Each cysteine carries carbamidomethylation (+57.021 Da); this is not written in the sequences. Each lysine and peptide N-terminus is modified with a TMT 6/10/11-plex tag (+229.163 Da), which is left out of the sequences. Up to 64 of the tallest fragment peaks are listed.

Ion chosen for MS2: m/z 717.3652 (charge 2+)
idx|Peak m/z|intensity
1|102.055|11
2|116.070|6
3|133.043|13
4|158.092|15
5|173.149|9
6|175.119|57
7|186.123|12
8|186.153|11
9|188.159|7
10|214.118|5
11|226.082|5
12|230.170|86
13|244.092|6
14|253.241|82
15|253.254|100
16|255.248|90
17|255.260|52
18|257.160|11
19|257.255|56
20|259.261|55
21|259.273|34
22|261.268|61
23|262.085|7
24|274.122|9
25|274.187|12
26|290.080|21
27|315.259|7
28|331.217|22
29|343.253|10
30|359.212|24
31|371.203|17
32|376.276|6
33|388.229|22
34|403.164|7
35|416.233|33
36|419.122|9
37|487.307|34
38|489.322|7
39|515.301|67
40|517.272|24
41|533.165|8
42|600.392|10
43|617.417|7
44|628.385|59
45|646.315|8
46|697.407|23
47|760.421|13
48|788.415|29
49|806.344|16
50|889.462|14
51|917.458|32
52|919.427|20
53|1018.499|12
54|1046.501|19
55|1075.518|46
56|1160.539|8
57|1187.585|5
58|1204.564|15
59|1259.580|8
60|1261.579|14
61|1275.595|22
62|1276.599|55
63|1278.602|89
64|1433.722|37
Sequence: EGVLCEENVR 0.99
Mods: only the fixed ones; Error: -1.7 ppm; Explained intensity: 47%; Protein match: Elongation factor 2 (MGAL_10B026869, A0A8B6EYD8); Location: 673-682; Organism: Mytilus galloprovincialis
Explained peaks: 102.06 = imm. E, 133.04 = imm. C(cam), 158.09 = y1-NH3, 175.12 = y1, 230.17 = whole tag, 257.16 = y2-NH3, 274.19 = y2, 331.22 = a1, 359.21 = b1, 371.20 = y3-NH3, 388.23 = y3, 403.16 = LCE internal, 416.23 = b2, 419.12 = CEE internal, 487.31 = a3, 515.30 = b3, 517.27 = y4, 533.17 = CEEN internal, 600.39 = a4, 628.39 = b4, 646.32 = y5, 760.42 = a5, 788.42 = b5, 806.34 = y6, 889.46 = a6, 917.46 = b6, 919.43 = y7, 1018.50 = y8, 1046.50 = b7, 1075.52 = y9, 1160.54 = b8, 1433.72 = precursor

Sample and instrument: The sample under study is from Mytilus galloprovincialis. Conditions of this sample: material: oocytes; multiplexed conditions: seawater control, DMSO 1.5 M, ethylene glycol 1.5 M, each cryoprotectant with flash freezing or monitored slow freezing; fraction: 1. The proteins had been digested by trypsin. Instrument used: LTQ Orbitrap Elite.